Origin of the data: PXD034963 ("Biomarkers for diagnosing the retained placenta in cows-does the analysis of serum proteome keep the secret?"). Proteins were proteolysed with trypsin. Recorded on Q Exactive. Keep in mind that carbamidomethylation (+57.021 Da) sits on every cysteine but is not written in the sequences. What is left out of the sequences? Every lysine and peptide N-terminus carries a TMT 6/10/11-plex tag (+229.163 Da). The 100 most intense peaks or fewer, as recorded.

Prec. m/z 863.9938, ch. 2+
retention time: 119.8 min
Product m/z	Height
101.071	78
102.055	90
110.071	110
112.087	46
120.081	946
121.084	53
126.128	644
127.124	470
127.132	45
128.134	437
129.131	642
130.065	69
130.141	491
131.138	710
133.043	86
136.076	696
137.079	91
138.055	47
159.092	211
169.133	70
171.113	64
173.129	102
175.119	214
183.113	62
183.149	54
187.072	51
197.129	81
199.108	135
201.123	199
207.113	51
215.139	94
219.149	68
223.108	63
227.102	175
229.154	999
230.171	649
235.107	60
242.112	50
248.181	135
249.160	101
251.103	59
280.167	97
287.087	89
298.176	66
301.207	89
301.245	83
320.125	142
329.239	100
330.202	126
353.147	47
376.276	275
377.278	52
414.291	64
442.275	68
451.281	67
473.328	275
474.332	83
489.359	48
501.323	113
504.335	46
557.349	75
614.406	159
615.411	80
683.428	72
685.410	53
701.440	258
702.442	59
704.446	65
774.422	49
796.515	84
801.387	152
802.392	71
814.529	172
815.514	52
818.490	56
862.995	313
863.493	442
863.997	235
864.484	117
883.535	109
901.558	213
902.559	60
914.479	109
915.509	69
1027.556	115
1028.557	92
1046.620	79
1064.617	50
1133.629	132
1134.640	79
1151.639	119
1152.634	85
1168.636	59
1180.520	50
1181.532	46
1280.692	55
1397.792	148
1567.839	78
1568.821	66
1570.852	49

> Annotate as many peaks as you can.
ion	m/z
y2+ +PL	229.154
y3+ +T	330.202
b1+ +A	301.207
b2+ +L	414.291
b3+ +S	501.323
b4+ +L	614.406
b5+ +S	701.440
b6+ +L	814.529
b7+ +S	901.558
b8+ +Y	1064.617
b11+ +SFV	1397.792
b5-H2O+	683.428
b6-H2O+	796.515
a3+	473.328
p++	863.997
TP-CO internal	171.113
LS-CO internal	173.129
LS-H2O internal	183.113
TP internal	199.108
LS internal	201.123
SF-CO internal	207.113
SY-CO internal	223.108
SF internal	235.107
SY internal	251.103
VTP-H2O internal	280.167
VTP internal	298.176
Imm-F	120.081
Imm-Y	136.076
tag ion	230.171
reporter	126.128
reporter	127.124
reporter	127.132
reporter	128.134
reporter	129.131
reporter	130.141
reporter	131.138
Imm-F iso1	121.084
Imm-Y iso1	137.079
a3+ iso1	474.332
b4+ iso1	615.411
b5+ iso1	702.442
b7+ iso1	902.559

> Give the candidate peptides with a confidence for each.
- ALSLSLSYSFVTPL, secure, 99%

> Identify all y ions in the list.
y2 and y3.